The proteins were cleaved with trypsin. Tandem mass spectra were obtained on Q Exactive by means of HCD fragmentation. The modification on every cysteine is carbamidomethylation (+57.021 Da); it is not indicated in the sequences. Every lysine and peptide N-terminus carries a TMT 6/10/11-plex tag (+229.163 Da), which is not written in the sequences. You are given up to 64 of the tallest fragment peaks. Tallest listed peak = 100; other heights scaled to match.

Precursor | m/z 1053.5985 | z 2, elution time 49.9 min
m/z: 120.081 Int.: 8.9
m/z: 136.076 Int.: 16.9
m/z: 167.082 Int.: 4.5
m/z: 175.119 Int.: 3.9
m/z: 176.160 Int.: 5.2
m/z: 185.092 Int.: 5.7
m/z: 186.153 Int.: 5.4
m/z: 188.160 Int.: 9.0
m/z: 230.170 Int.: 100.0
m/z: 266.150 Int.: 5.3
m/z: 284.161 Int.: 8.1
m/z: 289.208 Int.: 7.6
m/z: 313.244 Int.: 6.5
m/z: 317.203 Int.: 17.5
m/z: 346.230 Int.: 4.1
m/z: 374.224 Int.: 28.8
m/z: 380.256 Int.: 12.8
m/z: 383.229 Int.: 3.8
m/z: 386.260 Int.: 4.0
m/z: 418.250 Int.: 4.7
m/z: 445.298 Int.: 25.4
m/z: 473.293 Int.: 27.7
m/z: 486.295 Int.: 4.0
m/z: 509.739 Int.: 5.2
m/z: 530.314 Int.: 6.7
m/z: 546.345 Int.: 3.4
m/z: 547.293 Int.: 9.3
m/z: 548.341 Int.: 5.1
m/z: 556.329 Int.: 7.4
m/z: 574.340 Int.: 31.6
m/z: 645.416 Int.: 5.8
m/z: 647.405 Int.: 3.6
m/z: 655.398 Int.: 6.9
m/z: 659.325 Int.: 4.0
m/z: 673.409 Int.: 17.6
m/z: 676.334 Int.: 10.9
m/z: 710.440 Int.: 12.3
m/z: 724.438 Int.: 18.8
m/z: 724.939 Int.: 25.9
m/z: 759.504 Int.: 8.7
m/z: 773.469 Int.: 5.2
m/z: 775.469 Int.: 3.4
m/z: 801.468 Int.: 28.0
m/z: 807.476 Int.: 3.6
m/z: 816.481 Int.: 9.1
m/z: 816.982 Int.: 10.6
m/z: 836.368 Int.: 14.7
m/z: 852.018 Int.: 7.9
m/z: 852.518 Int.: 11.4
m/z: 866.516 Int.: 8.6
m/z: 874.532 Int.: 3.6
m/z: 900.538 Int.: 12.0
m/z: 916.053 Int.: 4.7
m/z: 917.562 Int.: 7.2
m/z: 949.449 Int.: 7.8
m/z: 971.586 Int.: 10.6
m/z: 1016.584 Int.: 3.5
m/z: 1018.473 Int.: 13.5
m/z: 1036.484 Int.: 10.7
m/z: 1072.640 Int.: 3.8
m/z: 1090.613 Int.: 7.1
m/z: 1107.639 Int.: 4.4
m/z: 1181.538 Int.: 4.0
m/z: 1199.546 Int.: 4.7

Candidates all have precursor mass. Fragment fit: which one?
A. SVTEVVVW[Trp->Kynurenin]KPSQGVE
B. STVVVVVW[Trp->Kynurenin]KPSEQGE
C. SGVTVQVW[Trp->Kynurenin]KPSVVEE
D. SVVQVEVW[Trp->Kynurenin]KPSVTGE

Candidate C, SGVTVQVW[Trp->Kynurenin]KPSVVEE. Counting the matched b and y ions gives 1 for A, 2 for B, 12 for C and 1 for D.

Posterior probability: 0.90
Peak annotations: 659.325 [y6], 1016.584 [y7], 317.203 [b1], 374.224 [b2], 473.293 [b3], 574.340 [b4], 673.409 [b5], 801.468 [b6], 900.538 [b7], 1090.613 [b8], 724.438 [b9^2+], 816.481 [b11^2+], 556.329 [b4-H2O], 655.398 [b5-H2O], 807.476 [b11-H2O^2+], 289.208 [a1], 346.230 [a2], 445.298 [a3], 546.345 [a4], 645.416 [a5], 773.469 [a6], 266.150 [int PSV-H2O], 284.161 [int PSV], 383.229 [int PSVV], 647.405 [int VW[Trp->Kynurenin]K], 775.469 [int QVW[Trp->Kynurenin]K], 230.170 [cleaved tag], 724.939 [b9^2+ isotope], 816.982 [b11^2+ isotope]